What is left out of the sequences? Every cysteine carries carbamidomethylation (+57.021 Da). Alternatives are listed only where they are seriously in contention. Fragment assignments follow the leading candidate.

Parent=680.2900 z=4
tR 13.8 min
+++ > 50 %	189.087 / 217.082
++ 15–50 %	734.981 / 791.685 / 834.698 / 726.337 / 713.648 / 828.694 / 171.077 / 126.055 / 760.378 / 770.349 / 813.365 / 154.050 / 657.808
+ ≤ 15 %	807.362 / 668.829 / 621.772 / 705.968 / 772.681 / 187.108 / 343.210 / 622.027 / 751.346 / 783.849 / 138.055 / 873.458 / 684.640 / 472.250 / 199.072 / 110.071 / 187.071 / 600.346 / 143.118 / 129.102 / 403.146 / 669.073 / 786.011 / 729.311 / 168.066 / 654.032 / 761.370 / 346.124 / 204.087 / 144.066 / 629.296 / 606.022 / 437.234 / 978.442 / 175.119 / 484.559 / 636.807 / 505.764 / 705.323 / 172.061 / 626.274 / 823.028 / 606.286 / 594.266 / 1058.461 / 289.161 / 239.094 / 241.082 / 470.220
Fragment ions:
y1: 175.12
y3: 343.21
y4: 472.25
y5: 600.35
y6: 760.38
y7: 873.46
y7^2: 437.23
y8^2: 505.76
y10^2: 629.30
y11^2: 657.81
y12^2: 726.34
y12^3: 484.56
y13^2: 783.85
y16^2: 978.44
y17^2: 1058.46
y17^3: 705.97
y18^3: 734.98
y19^3: 772.68
y20^3: 791.69
y21^3: 834.70
y21^4: 626.27
b2: 217.08
b3: 346.12
b4: 403.15
b2-H2O: 199.07
a2: 189.09
int. EG: 187.07
imm. H: 110.07
Proposed peptide: SEEGLSCM[+15.9949]NKDHGCSHICKEAPR
Match probability: 99%
Modifications: oxidation on M8 | Elemental formula: C106H172N36O40S4 | Monoisotopic mass: 2717.1414 Da | Bond coverage: 17 of 22 | Measured neutral mass: 2717.131 Da | Stretches of unproven order: S1-E2, M8-K10, C14-S15, A21-P22

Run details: Sampled organism(s): Homo sapiens. Urine ultrafiltration separating proteins (retentate, digested) from endogenous peptides (filtrate); each fractionated into pooled fractions (3-5, 6, 7-9); LC-MS/MS on Q Exactive, duplicate injections. Sample details: material: urine; clinical group: healthy; extract: protein fraction (ultrafiltration retentate, digested); fraction: fraction 7-9; method: LC-MS/MS, Q Exactive. Fragmentation = HCD.